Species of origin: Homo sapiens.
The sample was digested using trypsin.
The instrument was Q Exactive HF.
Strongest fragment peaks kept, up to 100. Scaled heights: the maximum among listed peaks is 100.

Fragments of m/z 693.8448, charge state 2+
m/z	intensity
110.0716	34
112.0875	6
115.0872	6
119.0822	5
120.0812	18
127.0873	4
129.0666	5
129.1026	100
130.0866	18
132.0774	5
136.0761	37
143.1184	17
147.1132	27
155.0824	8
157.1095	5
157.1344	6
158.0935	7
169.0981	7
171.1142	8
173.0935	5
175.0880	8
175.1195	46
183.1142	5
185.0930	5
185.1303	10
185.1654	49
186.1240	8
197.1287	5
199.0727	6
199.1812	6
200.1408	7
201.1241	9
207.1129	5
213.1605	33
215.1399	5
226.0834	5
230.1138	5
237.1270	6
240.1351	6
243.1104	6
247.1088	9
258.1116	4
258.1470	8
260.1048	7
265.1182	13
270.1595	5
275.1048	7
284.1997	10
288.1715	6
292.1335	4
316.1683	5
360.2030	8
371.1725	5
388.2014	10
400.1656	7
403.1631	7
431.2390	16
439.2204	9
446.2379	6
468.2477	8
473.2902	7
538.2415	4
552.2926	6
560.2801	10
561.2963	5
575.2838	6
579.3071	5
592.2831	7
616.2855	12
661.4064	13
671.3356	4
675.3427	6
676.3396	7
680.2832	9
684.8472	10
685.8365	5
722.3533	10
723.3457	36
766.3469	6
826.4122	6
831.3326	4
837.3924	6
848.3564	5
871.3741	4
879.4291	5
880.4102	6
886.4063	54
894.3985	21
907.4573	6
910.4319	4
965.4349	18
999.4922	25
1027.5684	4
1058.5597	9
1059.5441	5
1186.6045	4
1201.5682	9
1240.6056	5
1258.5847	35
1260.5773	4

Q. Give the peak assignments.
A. {"y1+": 175.12, "y3+": 360.20, "y4+": 431.24, "y5+": 560.28, "y6+": 723.35, "y7+": 886.41, "y8+": 999.49, "y9+": 1201.57, "y10+": 1258.58, "b2+": 186.12, "b3+": 388.20, "y1-H2O+": 157.11, "y1-NH3+": 158.09, "y9-H2O++": 592.28, "b2-NH3+": 169.10, "b3-NH3+": 371.17, "parent-H2O++": 684.85, "int(EAG)": 258.11, "Imm-R-NH3": 112.09, "Imm-Y": 136.08}

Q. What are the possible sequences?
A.
1. KGW[+15.9949]LYYEAGQR	0.90

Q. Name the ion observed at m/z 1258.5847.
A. That peak, m/z 1258.5847, is y10+: the last 10 residues (GWLYYEAGQR), charge 1+.

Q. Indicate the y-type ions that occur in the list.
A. y1, y3, y4, y5, y6, y7, y8, y9 and y10.

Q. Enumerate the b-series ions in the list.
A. b2 and b3.